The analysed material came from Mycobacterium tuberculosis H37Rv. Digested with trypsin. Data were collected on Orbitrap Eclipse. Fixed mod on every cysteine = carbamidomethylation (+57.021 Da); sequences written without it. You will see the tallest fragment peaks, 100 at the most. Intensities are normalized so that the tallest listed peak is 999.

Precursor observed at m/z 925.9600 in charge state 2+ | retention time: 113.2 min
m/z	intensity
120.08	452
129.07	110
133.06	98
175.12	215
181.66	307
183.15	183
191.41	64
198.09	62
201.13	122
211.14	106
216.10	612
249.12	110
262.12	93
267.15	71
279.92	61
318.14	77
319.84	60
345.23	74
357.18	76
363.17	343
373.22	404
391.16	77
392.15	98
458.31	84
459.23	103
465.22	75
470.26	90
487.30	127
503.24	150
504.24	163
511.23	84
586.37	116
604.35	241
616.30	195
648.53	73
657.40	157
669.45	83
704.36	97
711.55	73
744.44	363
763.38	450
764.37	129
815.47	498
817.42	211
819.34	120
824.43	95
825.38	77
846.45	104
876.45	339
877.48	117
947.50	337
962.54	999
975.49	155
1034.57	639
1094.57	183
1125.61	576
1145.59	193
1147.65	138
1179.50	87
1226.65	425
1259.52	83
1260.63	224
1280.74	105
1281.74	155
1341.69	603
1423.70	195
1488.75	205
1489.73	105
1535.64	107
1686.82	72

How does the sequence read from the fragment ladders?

Precursor record: m/z 925.9600 | charge 2+ | neutral mass 1849.905 Da.

y series, read from the C-terminus, beginning at water plus a proton (19.018):
y1 175.12: +156.10 = R
y3 345.23: +170.11 = maybe A + V, or G + L/I; order not shown
y5 487.30: +142.07 = possibly A + A
y6 586.37: +99.07 = V
y7 657.40: +71.03 = A
y8 744.44: +87.04 = S
y9 815.47: +71.03 = A
y10 962.54: +147.07 = F
y11 1125.61: +163.07 = Y
y12 1226.65: +101.04 = T
y13 1341.69: +115.04 = D
y14 1488.75: +147.06 = F
MH+ exceeds the last y ion by 362.16, corresponding to a stretch of undetermined residues

b series | from N-terminus | start H+ (1.007):
b2 216.10: +215.09 = maybe N + T, or Q + S; order not shown
b3 363.17: +147.07 = F

These singly charged ions give only part of the sequence: [gap 215.09]FFDTYFASAV[gap 142.07][gap 170.11]R.

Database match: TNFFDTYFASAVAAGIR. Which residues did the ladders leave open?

TN accounts for the 215.09 gap (calc. 215.091).
AA accounts for the 142.07 gap (calc. 142.074).
GI accounts for the 170.11 gap (calc. 170.106).
The whole peptide comes to 1849.900 Da, against 1849.905 measured.

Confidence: 99%
Peaks accounted for:
- 175.12: y1
- 345.23: y3
- 487.30: y5
- 586.37: y6
- 657.40: y7
- 744.44: y8
- 815.47: y9
- 962.54: y10
- 1125.61: y11
- 1226.65: y12
- 1341.69: y13
- 1488.75: y14
- 216.10: b2
- 363.17: b3
- 198.09: b2-H2O
- 129.07: int(AG)
- 262.12: int(NF)
- 120.08: imm. F
Looks chimeric with: FEDIQAHYDVSDDFFALFQDPTR (3+), giving y3 373.22, y5 616.30, y6 763.38, y7 876.45, y8 947.50, y9 1094.57, b13 1535.64